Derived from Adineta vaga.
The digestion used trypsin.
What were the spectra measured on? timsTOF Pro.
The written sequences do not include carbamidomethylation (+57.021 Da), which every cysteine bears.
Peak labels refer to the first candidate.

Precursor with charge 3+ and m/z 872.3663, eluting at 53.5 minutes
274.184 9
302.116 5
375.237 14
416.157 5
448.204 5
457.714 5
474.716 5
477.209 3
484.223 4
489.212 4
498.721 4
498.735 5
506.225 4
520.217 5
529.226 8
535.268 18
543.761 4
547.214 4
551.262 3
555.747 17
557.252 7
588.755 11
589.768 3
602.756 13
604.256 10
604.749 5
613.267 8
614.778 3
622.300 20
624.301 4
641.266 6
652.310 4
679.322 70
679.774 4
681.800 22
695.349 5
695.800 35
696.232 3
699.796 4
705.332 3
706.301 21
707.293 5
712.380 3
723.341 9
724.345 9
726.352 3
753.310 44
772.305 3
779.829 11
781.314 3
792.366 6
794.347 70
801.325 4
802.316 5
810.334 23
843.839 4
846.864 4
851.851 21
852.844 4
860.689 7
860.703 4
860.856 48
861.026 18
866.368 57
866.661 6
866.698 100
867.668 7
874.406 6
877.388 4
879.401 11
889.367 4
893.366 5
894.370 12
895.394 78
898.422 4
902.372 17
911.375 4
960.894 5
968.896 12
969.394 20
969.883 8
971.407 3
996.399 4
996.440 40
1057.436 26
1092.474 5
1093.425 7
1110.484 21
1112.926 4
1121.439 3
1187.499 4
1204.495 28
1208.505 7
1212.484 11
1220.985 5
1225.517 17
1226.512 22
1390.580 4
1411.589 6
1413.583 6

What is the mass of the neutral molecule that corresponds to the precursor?
Subtract 1.00728 from the m/z and multiply the result by 3: 2614.077 Da.

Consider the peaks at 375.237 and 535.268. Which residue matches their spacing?
The separation is 160.031, consistent with cysteine (C) with carbamidomethylation at residue mass 160.031.

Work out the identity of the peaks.
274.184 is y2 +VR; 375.237 is y3 +T; 535.268 is y4 +C; 622.300 is y5 +S; 679.322 is y6 +G; 794.347 is y7 +D; 895.394 is y8 +T; 448.204 is y8++; 996.440 is y9 +T; 498.721 is y9++; 1110.484 is y10 +N; 555.747 is y10++; 1225.517 is y11 +D; 613.267 is y11++; 1411.589 is y12 +W; 706.301 is y12++; 779.829 is y13++ +F; 551.262 is b6; 652.310 is b7 +T; 723.341 is b8 +A; 1057.436 is b11 +SSC; 529.226 is b11++; 1204.495 is b12 +F; 602.756 is b12++; 1390.580 is b13 +W; 695.800 is b13++; 753.310 is b14++ +D; 810.334 is b15++ +N; 860.856 is b16++ +T; 911.375 is b17++ +T; 968.896 is b18++ +D; 1220.985 is b23++; 877.388 is y8-H2O; 1092.474 is y10-H2O; 1208.505 is y11-NH3; 604.256 is y11-H2O++; 604.749 is y11-NH3++; 894.370 is y15-H2O++; 705.332 is b8-H2O; 792.366 is b9-H2O; 879.401 is b10-H2O; 520.217 is b11-H2O++; 1187.499 is b12-NH3; 801.325 is b15-H2O++; 851.851 is b16-H2O++; 902.372 is b17-H2O++; 1212.484 is b23-NH3++; 695.349 is a8; 866.368 is precursor-H2O+++; 866.698 is precursor-NH3+++; 302.116 is internal-WD; 416.157 is internal-WDN; 969.394 is b18++ isotope; 1226.512 is y11 isotope

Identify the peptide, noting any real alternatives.
N[Deamidated]GAGLHTASSCFWDNTTDGSCTVR
Estimated probability: 95%
Competing matches: n/a

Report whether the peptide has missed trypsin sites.
Zero.

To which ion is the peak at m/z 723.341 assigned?
m/z 723.341 represents b8, namely the first 8 residues (NGAGLHTA), charge 1+.